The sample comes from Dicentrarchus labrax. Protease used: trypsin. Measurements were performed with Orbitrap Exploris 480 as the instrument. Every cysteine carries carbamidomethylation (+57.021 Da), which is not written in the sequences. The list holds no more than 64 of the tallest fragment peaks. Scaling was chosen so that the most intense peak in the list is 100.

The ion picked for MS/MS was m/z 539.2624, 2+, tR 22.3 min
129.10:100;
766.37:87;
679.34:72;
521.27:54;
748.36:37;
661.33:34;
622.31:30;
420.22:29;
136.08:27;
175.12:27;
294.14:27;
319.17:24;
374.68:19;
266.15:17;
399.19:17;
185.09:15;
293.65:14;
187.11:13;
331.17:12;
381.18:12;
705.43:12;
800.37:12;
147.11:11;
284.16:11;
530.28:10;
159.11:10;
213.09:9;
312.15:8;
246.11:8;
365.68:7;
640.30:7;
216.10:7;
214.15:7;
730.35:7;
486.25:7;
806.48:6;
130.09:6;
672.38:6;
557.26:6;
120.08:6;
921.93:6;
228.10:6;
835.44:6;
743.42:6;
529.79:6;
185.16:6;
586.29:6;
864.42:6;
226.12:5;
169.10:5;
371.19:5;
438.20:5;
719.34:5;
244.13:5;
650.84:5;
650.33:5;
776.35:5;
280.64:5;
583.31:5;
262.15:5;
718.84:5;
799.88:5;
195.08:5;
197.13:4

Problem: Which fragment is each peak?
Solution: VS-CO internal 159.11, VS-H2O internal 169.10, y1 175.12, a2 185.09, VS internal 187.11, b2-H2O 195.08, b2 213.09, VSG-H2O internal 226.12, SGT-H2O internal 228.10, VSG internal 244.13, SGT internal 246.11, y2 262.15, a3 284.16, b3-H2O 294.14, b3 312.15, y3 319.17, y7-H2O^2 331.17, a4 371.19, y8-H2O^2 374.68, b4-H2O 381.18, b4 399.19, y4 420.22, b5-H2O 438.20, y5 521.27, b6 557.26, y6 622.31, b7-H2O 640.30, y7-H2O 661.33, y7 679.34, y8-H2O 748.36, y8 766.37

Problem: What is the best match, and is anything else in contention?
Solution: (pyro)-QTVSGTTTGSR
Certainty: near certain

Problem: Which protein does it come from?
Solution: Complement component C7 (c7a, A0A8C4FDD5), residues 274 to 284.

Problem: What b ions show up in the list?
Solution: b2, b3, b4 and b6.